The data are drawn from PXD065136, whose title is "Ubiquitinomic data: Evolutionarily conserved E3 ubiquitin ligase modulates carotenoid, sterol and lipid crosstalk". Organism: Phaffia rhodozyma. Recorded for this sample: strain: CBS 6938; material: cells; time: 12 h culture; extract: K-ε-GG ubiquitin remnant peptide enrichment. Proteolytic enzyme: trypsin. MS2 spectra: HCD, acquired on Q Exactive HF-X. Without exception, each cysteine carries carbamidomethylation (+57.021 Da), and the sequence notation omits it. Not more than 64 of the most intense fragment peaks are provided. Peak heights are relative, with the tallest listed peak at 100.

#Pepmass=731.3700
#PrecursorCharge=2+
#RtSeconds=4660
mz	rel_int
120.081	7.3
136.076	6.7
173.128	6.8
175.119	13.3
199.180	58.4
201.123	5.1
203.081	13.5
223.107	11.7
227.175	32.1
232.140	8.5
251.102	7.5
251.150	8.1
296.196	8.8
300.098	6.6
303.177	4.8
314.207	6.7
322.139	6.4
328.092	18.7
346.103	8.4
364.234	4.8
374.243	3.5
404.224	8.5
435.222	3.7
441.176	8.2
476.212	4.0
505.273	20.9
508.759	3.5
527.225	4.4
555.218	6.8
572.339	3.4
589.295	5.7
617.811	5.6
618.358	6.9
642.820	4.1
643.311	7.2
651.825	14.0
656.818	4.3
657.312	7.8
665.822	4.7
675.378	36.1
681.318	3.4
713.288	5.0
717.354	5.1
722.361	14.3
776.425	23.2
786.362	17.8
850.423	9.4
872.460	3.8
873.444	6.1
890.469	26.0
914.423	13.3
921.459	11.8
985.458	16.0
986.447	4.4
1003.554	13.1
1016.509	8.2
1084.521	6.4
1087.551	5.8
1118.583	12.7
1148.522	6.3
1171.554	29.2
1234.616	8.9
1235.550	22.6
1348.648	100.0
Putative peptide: IISYAQGYM[Oxidation]LMR (50%); alternatively IISYAQGYMLM[Oxidation]R (40%)
The peaks do not settle the modification site.
Species: Phaffia rhodozyma
Fragment ions (top candidate): 1348.648 y11 | 199.180 a2 | 227.175 b2 | 1171.554 y10-CH4SO | 1235.550 y10 | 786.362 y6 | 985.458 y8 | 722.361 precursor-H2O²⁺ | 914.423 y7 | 175.119 y1 | 921.459 y8-CH4SO | 223.107 internal SY-CO | 850.423 y7-CH4SO | 296.196 b3-H2O | 251.102 internal SY | 173.128 internal IS-CO | 314.207 b3 | 136.076 imm. Y | 322.139 internal SYA | 1084.521 y9-CH4SO | 1148.522 y9 | 201.123 internal IS | 665.822 y11-H2O²⁺ | 435.222 internal ISYA